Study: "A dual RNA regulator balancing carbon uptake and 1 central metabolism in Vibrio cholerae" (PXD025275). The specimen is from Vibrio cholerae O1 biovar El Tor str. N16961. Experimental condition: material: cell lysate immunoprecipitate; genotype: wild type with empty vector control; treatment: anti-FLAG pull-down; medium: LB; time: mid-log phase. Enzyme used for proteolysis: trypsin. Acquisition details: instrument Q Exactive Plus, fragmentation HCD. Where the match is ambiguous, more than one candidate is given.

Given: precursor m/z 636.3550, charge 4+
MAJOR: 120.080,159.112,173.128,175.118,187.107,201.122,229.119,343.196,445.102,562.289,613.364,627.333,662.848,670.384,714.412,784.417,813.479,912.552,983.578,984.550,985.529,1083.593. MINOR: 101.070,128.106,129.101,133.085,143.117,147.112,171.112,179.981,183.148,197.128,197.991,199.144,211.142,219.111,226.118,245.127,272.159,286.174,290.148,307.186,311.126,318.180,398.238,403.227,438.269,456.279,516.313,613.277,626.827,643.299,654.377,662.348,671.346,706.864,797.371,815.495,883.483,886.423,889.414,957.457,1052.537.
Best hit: TVAAIAAGDKEAATAAFAVVTPILDR
Confidence in the match: 99%
Modified residues: none; Precursor mass error: +4.2 ppm; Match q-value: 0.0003; From protein: Small ribosomal subunit protein bS20 (rpsT, O34239); Protein's organism: Vibrio cholerae
Assigned peaks: 120.080: Imm-F | 143.117: int(VA-CO) | 171.112: int(VA) | 173.128: a(2) | 175.118: y(1) | 183.148: int(PI-CO) | 199.144: int(VV) | 201.122: b(2) | 211.142: int(PI) | 219.111: int(AF) | 229.119: int(LD) | 272.159: b(3) | 290.148: y(2) | 307.186: y(5)++ | 318.180: int(FAV) | 343.196: b(4) | 398.238: y(7)-H2O++ | 403.227: y(3) | 438.269: b(5)-H2O | 456.279: b(5) | 516.313: y(4) | 613.364: y(5) | 626.827: b(14)-H2O++ | 627.333: b(14)-H2O++ M+1 | 662.348: b(15)-H2O++ | 671.346: b(15)++ | 706.864: b(16)++ | 714.412: y(6) | 813.479: y(7) | 912.552: y(8) | 983.578: y(9)